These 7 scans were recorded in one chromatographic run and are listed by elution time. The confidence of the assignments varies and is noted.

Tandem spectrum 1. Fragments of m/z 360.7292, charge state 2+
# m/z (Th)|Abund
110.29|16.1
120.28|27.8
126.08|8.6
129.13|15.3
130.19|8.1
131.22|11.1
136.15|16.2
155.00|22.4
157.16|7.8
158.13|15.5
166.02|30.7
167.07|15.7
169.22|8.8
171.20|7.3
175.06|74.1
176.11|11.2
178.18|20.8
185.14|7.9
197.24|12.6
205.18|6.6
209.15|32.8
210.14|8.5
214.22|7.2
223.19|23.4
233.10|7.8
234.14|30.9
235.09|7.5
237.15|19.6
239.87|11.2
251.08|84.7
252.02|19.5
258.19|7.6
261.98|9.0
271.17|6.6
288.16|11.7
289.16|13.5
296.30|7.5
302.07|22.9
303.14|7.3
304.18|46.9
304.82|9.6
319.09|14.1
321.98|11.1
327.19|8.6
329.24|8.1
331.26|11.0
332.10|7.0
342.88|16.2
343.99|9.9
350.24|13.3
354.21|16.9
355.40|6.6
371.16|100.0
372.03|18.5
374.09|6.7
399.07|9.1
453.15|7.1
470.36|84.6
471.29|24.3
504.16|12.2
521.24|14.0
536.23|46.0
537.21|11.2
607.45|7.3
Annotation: none made
Suggested sequence: unassigned

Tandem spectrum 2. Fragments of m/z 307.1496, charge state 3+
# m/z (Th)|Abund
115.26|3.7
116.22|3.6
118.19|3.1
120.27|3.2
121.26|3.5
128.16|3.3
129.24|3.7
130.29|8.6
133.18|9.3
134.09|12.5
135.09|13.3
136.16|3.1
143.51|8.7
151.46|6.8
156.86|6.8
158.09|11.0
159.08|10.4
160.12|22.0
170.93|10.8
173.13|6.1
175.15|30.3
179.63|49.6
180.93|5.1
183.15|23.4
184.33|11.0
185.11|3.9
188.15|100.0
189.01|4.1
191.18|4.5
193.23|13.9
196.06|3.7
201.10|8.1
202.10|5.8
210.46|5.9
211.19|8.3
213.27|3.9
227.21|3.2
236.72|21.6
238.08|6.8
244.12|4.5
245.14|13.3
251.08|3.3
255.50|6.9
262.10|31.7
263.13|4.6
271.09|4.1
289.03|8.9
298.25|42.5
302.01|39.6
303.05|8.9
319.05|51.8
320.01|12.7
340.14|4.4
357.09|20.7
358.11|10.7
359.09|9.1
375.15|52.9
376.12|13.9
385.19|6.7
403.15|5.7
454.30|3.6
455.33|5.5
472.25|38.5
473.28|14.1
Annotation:
175.15	y1
262.10	y2
319.05	y3
158.09	y1-NH3
Suggested sequence: NDRSAGGSR
Reliability: good, 90%

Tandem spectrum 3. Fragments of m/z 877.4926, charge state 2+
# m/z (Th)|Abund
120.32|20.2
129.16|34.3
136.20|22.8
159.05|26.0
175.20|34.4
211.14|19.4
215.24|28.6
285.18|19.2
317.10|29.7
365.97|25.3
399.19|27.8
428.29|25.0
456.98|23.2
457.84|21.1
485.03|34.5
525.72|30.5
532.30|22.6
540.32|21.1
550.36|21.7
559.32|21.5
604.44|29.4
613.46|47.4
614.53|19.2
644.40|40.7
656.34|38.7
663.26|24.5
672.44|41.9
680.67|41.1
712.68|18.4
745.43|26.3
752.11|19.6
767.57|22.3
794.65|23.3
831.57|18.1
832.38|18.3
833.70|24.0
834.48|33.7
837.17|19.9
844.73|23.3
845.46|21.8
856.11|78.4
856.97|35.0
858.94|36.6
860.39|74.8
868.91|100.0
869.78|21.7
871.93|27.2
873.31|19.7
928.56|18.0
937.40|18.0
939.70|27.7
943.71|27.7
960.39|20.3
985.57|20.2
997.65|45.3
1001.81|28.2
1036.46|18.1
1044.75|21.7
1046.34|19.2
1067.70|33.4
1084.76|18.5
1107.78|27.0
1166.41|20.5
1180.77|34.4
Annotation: none made
Suggested sequence: unassigned

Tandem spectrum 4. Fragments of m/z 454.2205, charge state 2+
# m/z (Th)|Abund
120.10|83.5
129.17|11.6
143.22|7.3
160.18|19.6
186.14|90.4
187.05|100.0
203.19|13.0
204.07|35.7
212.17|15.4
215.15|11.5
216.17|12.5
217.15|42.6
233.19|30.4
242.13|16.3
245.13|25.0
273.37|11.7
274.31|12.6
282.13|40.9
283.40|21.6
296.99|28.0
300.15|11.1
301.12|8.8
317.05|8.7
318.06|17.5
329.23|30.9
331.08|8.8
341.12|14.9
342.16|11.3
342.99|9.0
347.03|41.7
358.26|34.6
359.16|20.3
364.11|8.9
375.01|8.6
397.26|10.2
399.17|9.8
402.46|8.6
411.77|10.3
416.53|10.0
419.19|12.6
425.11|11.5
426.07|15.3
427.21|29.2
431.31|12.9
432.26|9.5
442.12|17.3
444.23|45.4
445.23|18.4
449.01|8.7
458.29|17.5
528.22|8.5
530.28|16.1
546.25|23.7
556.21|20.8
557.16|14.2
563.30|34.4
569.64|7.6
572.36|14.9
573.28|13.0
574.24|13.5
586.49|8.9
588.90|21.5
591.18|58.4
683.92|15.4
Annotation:
204.07	y2
317.05	y3
233.19	b2
347.03	b3
444.23	b4
591.18	b5
186.14	y2-H2O
300.15	y3-NH3
215.15	b2-H2O
426.07	b4-H2O
427.21	b4-NH3
574.24	b5-NH3
120.10	Imm-F
Suggested sequence: MTNPFLQG
Reliability: good, 85%

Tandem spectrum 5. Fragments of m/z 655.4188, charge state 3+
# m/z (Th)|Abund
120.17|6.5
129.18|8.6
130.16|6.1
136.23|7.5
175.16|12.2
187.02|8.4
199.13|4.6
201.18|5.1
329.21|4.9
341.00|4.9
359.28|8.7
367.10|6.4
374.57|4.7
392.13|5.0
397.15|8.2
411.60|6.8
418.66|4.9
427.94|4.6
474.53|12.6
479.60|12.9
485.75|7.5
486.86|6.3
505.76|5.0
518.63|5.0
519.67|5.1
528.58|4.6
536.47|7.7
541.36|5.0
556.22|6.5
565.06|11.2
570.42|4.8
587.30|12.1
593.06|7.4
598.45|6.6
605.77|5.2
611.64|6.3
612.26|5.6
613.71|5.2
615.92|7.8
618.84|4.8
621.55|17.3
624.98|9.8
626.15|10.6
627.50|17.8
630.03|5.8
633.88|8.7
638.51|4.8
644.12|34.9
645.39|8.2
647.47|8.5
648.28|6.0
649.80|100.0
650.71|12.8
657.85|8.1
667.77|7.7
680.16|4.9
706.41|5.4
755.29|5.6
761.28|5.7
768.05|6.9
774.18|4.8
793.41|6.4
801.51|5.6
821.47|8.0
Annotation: none made
Suggested sequence: unidentified

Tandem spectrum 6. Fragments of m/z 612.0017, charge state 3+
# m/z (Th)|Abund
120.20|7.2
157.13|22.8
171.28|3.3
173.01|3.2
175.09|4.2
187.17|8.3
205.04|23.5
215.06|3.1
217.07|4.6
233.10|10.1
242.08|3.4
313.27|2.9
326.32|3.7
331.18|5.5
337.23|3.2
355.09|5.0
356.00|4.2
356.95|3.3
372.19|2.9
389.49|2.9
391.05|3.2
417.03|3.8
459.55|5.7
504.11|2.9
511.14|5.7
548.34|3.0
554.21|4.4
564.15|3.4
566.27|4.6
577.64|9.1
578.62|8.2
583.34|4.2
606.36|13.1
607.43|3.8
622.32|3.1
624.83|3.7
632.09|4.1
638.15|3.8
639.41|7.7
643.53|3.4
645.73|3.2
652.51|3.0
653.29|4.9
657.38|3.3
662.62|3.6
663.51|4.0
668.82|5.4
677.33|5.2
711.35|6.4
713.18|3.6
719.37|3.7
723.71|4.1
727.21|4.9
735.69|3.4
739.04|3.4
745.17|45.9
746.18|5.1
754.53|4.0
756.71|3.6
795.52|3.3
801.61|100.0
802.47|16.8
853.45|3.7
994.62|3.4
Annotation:
175.09	y1
331.18	y2
745.17	y13++
801.61	y14++
233.10	b2
157.13	y1-H2O
205.04	a2
606.36	precursor-H2O+++
120.20	Imm-F
Suggested sequence: TMLGFETLTLAPIDRR
Reliability: good, 85%

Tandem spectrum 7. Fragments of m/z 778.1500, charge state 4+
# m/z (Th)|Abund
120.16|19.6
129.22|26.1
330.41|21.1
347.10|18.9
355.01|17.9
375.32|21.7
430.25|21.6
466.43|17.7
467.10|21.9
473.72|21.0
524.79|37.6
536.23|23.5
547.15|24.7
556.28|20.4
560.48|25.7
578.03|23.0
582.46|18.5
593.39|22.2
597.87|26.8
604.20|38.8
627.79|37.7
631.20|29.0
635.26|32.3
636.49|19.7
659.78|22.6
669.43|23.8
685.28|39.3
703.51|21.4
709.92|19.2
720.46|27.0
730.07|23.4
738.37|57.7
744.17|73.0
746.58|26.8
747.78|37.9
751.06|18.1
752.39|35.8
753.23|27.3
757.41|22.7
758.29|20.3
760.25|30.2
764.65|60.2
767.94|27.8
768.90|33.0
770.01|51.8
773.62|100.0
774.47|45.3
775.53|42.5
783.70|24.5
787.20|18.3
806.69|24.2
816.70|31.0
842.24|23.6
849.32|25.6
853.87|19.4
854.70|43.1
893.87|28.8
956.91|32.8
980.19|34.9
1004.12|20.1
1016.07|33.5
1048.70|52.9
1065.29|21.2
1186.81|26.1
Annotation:
467.10	y3
604.20	y4
1048.70	y8
524.79	y8++
582.46	y9++
806.69	y13++
842.24	y14++
556.28	b5
669.43	b6
1186.81	b11
773.62	precursor-H2O++++
120.16	Imm-F
Suggested sequence: GRQLTIPDFSALQATSLFDPAYLHYER
Reliability: good, 85%

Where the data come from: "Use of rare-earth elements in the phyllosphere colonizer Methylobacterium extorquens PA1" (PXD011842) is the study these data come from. The sample was prepared from Methylorubrum extorquens PA1. Conditions of this sample: strain: PA1; material: bacterial cells; setting: in planta (Arabidopsis thaliana phyllosphere). The digest was prepared with trypsin. Acquisition: HCD on Orbitrap Fusion. Fragment tolerance: 0.5 m/z.